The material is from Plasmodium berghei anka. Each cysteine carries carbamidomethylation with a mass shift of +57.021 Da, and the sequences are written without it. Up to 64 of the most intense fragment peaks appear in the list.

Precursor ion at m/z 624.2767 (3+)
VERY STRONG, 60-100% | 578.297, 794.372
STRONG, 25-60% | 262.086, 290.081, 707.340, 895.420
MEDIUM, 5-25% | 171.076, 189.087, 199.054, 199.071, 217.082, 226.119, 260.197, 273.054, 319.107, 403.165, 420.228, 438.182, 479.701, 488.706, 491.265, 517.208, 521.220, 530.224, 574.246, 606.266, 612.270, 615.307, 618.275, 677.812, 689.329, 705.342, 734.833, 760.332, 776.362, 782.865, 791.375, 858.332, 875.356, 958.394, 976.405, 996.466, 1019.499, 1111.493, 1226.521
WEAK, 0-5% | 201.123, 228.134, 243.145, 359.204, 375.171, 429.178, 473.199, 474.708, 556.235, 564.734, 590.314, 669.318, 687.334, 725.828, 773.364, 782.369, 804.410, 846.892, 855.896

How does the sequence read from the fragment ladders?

Precursor neutral mass is 1869.808 Da (m/z 624.2767, charge state 3+).

For the y series, read from the C-terminus and start from water plus a proton (19.018):
y2 260.197: +241.179 = possibly K + L/I (order not shown)
y3 420.228: +160.031 = C(+57.02)
y4 491.265: +71.037 = A
y5 578.297: +87.032 = S
y6 707.340: +129.043 = E
y7 794.372: +87.032 = S
y8 895.420: +101.048 = T
y9 996.466: +101.046 = T
y10 1111.493: +115.027 = D
y11 1226.521: +115.028 = D
From the last y ion up to MH+: 644.29 = a gap that this step does not resolve

The b ladder begins at 1.007 (a proton) and is read from the N-terminus:
b2 290.081: +289.074 = possibly C(+57.02) + E (order not shown)
b3 403.165: +113.084 = L/I
b4 517.208: +114.043 = N
b6 760.332: +243.124 = possibly D + K, or R + S (order not shown)
b7 875.356: +115.024 = D
b8 976.405: +101.049 = T

The complement of y 1226.521 lies 128.09 from b 517.208: K

From these steps alone: [gap 289.074]LNKDDTTSESAC[gap 241.179]. Mass does not tell L from I, so L stands for either.

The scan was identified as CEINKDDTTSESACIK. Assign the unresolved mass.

289.074: C[Carbamidomethyl]E, 289.073 by calculation
241.179: IK, 241.179 by calculation
The whole peptide comes to 1869.808 Da, against 1869.808 measured.

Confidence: confident, 99%
Peak labels:
260.197	y2
420.228	y3
491.265	y4
578.297	y5
707.340	y6
794.372	y7
895.420	y8
996.466	y9
1111.493	y10
1226.521	y11
677.812	y12^2
734.833	y13^2
791.375	y14^2
855.896	y15^2
290.081	b2
403.165	b3
517.208	b4
760.332	b6
875.356	b7
438.182	b7^2
976.405	b8
488.706	b8^2
689.329	y6-18
776.362	y7-18
725.828	y13-18^2
782.369	y14-18^2
782.865	y14-17^2
846.892	y15-18^2
858.332	b7-17
429.178	b7-18^2
958.394	b8-18
479.701	b8-18^2
530.224	b9-18^2
262.086	a2
375.171	a3
618.275	precursor-18^3
171.076	TS-18 internal
189.087	TS internal
199.071	DT-18 internal
217.082	DT internal
228.134	IN internal
243.145	NK internal
319.107	SAC internal
473.199	NKDD internal